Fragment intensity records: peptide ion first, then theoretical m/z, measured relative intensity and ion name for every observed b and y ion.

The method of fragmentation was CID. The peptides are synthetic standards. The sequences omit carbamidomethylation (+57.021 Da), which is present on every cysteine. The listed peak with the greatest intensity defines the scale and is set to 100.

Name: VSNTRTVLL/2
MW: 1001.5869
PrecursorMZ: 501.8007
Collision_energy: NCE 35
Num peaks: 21
187.108 6 b2
245.186 51 y2
279.653 1 b5^2+
301.151 2 b3
301.205 2 y5^2+
330.177 1 b6^2+
344.254 2 y3
379.711 8 b7^2+
402.198 2 b4
408.751 3 y7^2+
436.253 100 b8^2+
445.302 6 y4
452.267 4 y8^2+
558.299 12 b5
601.403 5 y5
659.347 9 b6
702.451 6 y6
758.416 93 b7
816.494 19 y7
871.500 42 b8
903.526 6 y8

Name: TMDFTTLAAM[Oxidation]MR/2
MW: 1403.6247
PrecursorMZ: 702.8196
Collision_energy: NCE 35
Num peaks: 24
233.095 5 b2
306.159 15 y2
348.122 16 b3
405.204 1 y7^2+
453.195 34 y3
495.191 10 b4
524.232 84 y4
529.262 3 y9^2+
586.776 6 y10^2+
595.269 100 y5
596.238 32 b5
652.296 5 y11^2+
697.286 1 b6
708.353 25 y6
809.401 41 y7
810.370 36 b7
881.407 25 b8
910.448 35 y8
952.444 17 b9
1057.517 19 y9
1099.480 10 b10
1172.544 33 y10
1230.520 8 b11
1303.584 1 y11

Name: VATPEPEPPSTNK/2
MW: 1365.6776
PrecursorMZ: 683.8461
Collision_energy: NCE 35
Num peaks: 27
261.156 1 y2
272.160 4 b3
322.174 1 y6^2+
362.203 1 y3
369.213 1 b4
386.695 1 y7^2+
435.222 9 y8^2+
449.235 1 y4
498.256 5 b5
546.288 1 y5
548.269 100 y10^2+
595.309 1 b6
598.793 60 y11^2+
634.312 1 y12^2+
643.341 19 y6
724.351 8 b7
772.384 1 y7
821.404 1 b8
869.436 29 y8
918.457 1 b9
998.479 3 y9
1005.489 1 b10
1095.532 18 y10
1106.536 1 b11
1196.579 1 y11
1220.579 1 b12
1267.616 1 y12

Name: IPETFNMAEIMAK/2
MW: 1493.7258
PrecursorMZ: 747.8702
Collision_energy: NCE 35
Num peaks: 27
211.144 1 b2
218.150 1 y2
340.187 2 b3
349.190 4 y3
397.201 1 y7^2+
441.234 2 b4
454.222 1 y8^2+
462.274 6 y4
578.280 1 y10^2+
588.303 2 b5
591.317 4 y5
642.802 1 y11^2+
662.354 9 y6
691.328 100 y12^2+
702.346 2 b6
793.395 5 y7
833.386 1 b7
904.423 1 b8
907.438 11 y8
1033.466 5 b9
1054.506 10 y9
1146.550 4 b10
1155.554 15 y10
1277.590 2 b11
1284.596 11 y11
1348.628 4 b12
1381.649 2 y12

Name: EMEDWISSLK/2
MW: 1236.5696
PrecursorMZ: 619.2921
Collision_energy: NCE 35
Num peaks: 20
260.197 9 y2
261.090 19 b2
274.176 2 y5^2+
347.229 17 y3
367.216 2 y6^2+
390.133 2 b3
434.261 100 y4
489.251 19 y8^2+
505.160 18 b4
547.345 55 y5
554.771 5 y9^2+
691.239 2 b5
733.424 19 y6
804.323 24 b6
848.451 21 y7
891.355 2 b7
977.494 34 y8
978.387 15 b8
1091.471 4 b9
1108.534 3 y9

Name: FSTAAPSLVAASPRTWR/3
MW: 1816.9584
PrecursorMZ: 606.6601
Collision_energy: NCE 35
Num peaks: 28
175.119 1 y1
235.108 5 b2
336.155 1 b3
358.204 1 y5^2+
361.198 1 y2
407.193 5 b4
437.238 2 y7^2+
478.230 13 b5
575.282 8 b6
618.347 1 y4
622.349 3 y11^2+
662.314 3 b7
670.875 100 y12^2+
678.867 1 b14^2+
706.394 48 y13^2+
729.391 4 b15^2+
741.912 32 y14^2+
792.436 66 y15^2+
835.952 8 y16^2+
873.469 3 y7
874.467 1 b9
944.506 1 y8
945.504 1 b10
1016.541 1 b11
1043.574 1 y9
1103.573 1 b12
1200.626 1 b13
1356.727 1 b14

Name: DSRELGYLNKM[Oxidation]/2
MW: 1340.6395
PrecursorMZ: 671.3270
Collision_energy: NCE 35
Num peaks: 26
203.066 1 b2
294.148 6 y2
301.151 1 b5^2+
359.167 2 b3
371.184 1 y6^2+
408.191 6 y3
411.193 1 b7^2+
467.735 1 b8^2+
488.210 5 b4
492.247 1 y8^2+
521.275 8 y4
524.757 1 b9^2+
570.298 2 y9^2+
588.804 2 b10^2+
601.294 13 b5
613.814 100 y10^2+
658.315 6 b6
684.339 2 y5
741.360 6 y6
821.379 30 b7
854.444 4 y7
934.463 43 b8
983.487 2 y8
1048.506 33 b9
1139.588 1 y9
1176.601 19 b10

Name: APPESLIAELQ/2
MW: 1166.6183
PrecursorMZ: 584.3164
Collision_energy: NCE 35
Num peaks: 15
260.160 31 y2
266.150 1 b3
389.203 11 y3
395.193 6 b4
460.240 91 y4
482.225 3 b5
573.324 29 y5
595.309 19 b6
686.408 6 y6
708.393 100 b7
773.440 6 y7
779.430 25 b8
902.483 1 y8
908.472 48 b9
1021.556 51 b10

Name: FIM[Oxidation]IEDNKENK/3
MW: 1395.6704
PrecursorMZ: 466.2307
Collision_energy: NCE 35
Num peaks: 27
147.113 1 y1
259.650 1 y4^2+
261.156 14 y2
261.160 14 b2
316.672 17 y5^2+
374.185 2 y6^2+
390.198 2 y3
408.195 5 b3
438.707 2 y7^2+
495.249 12 y8^2+
504.247 1 b8^2+
518.293 1 y4
521.279 1 b4
568.766 100 y9^2+
568.768 100 b9^2+
625.308 14 y10^2+
625.790 14 b10^2+
632.336 1 y5
650.322 1 b5
747.363 1 y6
765.349 4 b6
876.406 2 y7
879.392 1 b7
989.490 1 y8
1007.487 1 b8
1136.525 1 y9
1136.529 1 b9

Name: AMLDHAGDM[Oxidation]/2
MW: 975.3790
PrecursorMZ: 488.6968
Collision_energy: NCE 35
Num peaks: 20
166.053 8 y1
203.085 27 b2
281.080 5 y2
316.169 5 b3
320.150 1 b6^2+
331.116 1 y6^2+
338.102 4 y3
387.658 23 y7^2+
406.174 2 b8^2+
409.139 6 y4
431.196 2 b4
453.178 16 y8^2+
546.198 5 y5
568.255 5 b5
639.292 6 b6
661.225 31 y6
696.313 7 b7
774.309 100 y7
811.340 19 b8
905.349 1 y8

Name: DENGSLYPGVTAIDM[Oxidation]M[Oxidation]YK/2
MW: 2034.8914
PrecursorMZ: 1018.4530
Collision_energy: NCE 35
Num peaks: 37
310.176 1 y2
359.120 1 b3
416.141 1 b4
457.212 1 y3
503.173 1 b5
552.259 1 y9^2+
604.247 2 y4
616.257 3 b6
629.296 2 y11^2+
710.828 1 y12^2+
719.274 8 y5
767.370 1 y13^2+
779.321 13 b7
832.358 3 y6
839.397 1 y15^2+
876.373 1 b8
896.418 2 y16^2+
903.395 5 y7
933.395 1 b9
960.940 1 y17^2+
1004.443 14 y8
1032.463 2 b10
1103.511 1 y9
1133.511 2 b11
1160.533 2 y10
1204.548 1 b12
1257.585 100 y11
1317.632 4 b13
1420.649 22 y12
1432.659 1 b14
1533.733 2 y13
1579.694 1 b15
1620.765 1 y14
1677.786 1 y15
1726.730 1 b16
1791.829 1 y16
1889.793 1 b17